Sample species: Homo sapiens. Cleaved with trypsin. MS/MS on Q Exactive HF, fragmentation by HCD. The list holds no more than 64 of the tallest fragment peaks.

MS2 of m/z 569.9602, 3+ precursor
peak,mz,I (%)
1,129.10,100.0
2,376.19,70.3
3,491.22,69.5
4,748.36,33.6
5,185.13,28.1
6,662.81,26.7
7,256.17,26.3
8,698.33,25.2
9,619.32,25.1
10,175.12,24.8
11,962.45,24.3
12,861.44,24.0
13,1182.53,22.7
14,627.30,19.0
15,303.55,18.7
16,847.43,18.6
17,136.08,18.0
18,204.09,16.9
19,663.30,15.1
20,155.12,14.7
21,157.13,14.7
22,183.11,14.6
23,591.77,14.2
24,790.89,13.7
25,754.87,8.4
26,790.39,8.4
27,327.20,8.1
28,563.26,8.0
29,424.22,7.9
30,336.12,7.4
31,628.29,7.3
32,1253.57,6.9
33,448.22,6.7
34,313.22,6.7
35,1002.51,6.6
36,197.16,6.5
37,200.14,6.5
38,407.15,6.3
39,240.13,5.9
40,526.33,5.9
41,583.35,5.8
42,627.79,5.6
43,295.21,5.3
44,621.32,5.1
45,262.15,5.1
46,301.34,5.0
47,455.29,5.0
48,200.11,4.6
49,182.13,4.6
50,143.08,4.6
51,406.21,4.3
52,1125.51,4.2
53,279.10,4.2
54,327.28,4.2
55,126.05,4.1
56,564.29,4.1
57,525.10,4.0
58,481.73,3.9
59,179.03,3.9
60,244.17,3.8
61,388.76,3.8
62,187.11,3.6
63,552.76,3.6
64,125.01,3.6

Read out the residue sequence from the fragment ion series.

The precursor ion (m/z 569.9602, charge 3+) has a neutral mass of 1706.859 Da.

y ladder (C-terminus first), start = water + proton (19.018):
y1 175.12: +156.10 = R
y2 262.15: +87.03 = S
y3 376.19: +114.04 = N
y4 491.22: +115.03 = possibly D
y5 619.32: +128.10 = K
y6 748.36: +129.04 = E
y7 847.43: +99.07 = V
y8 962.45: +115.02 = D
y9 1125.51: +163.06 = Y
y10 1182.53: +57.02 = G
y11 1253.57: +71.04 = A
End of the y ladder to MH+: 454.30 = a gap that this step does not resolve

The b ions, taken from the N-terminus, build up from a proton (1.007):
b2 200.14: +199.13 = a gap that could be A + K
b3 313.22: +113.08 = L/I
b5 455.29: +142.07 = possibly A + A
b6 526.33: +71.04 = A
b7 583.35: +57.02 = G
b9 861.44: +278.09 = a gap that could be D + Y, or F + M, or M + M(+15.99)

So far the sequence reads {199.13}L{142.07}AGYDVEK{115.03}NSR, with masses in place of the unread parts. L stands for leucine or isoleucine, which have the same mass.

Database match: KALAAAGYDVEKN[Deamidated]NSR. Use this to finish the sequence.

KA weighs 199.132, for the gap of 199.13.
AA weighs 142.074, for the gap of 142.07.
N[Deamidated] weighs 115.027, for the gap of 115.03.
Total: 1706.859 Da calculated, 1706.859 Da from the precursor.

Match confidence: probable, 95%
Fragment ions: imm. Y = 136.08; internal AA = 143.08; internal AL-28 = 157.13; y1 = 175.12; b2-18 = 182.13; b2-17 = 183.11; internal AL = 185.13; b2 = 200.14; internal ALA = 256.17; y2 = 262.15; internal YD = 279.10; b3-18 = 295.21; b3 = 313.22; internal ALAA = 327.20; internal GYD = 336.12; y3 = 376.19; internal AGYD = 407.15; y7^2 = 424.22; b5 = 455.29; y8^2 = 481.73; y4 = 491.22; b6 = 526.33; y9^2 = 563.26; prec-17^3 = 564.29; b7 = 583.35; y10^2 = 591.77; y5 = 619.32; y11^2 = 627.30; y12^2 = 662.81; y13^2 = 698.33; y6 = 748.36; y14^2 = 754.87; y15^2 = 790.39; y15^2 iso1 = 790.89; y7 = 847.43; b9 = 861.44; y8 = 962.45; y9 = 1125.51; y10 = 1182.53; y11 = 1253.57